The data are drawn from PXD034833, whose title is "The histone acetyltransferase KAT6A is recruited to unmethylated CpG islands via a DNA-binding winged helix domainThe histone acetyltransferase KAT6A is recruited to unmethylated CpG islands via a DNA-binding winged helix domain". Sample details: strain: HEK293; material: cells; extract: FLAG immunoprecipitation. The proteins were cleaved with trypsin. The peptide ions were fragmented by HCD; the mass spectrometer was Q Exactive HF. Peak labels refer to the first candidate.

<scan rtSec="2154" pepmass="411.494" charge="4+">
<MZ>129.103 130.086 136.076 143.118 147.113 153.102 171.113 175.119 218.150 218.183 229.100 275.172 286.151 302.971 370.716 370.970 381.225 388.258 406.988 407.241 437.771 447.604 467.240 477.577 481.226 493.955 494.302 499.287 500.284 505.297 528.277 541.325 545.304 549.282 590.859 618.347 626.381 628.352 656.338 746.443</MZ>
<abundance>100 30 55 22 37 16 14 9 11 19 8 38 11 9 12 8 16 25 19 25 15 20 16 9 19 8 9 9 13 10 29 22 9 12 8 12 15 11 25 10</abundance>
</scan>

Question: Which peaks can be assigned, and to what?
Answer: {"147.113": "y1 +K", "218.150": "y2 +A", "275.172": "y3 +G", "388.258": "y4 +L", "618.347": "y6 +TE", "746.443": "y7 +K", "437.771": "y8^2 +K", "286.151": "b2 +ER", "528.277": "b4 +LE", "656.338": "b5 +Q", "628.352": "b10^2", "129.103": "y1-H2O", "130.086": "y1-NH3", "499.287": "y5-H2O", "381.225": "b3-H2O", "500.284": "a4", "406.988": "p-H2O^4", "407.241": "p-NH3^4", "143.118": "int. LG-CO", "171.113": "int. LG"}

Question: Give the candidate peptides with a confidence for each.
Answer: ERLEQIKKTELGAK 99%